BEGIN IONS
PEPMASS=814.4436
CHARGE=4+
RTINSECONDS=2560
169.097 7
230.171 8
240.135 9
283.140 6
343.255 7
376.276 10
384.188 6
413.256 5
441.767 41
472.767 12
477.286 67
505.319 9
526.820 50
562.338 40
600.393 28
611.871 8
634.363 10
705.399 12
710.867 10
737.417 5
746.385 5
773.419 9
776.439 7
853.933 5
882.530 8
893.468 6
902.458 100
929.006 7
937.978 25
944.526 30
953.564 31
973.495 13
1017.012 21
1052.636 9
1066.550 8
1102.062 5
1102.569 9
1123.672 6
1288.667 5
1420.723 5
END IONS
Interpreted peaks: none made
First choice: no confident match
Precursor neutral mass: 3253.745 Da

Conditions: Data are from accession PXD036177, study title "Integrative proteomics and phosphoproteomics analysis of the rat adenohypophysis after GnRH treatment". Derived from Rattus norvegicus. Sample conditions: material: adenohypophysis; multiplexed conditions: negative control and GnRH (gonadorelin) treated. enzyme=trypsin. Instrument used: Q Exactive HF. Fragmentation used: HCD.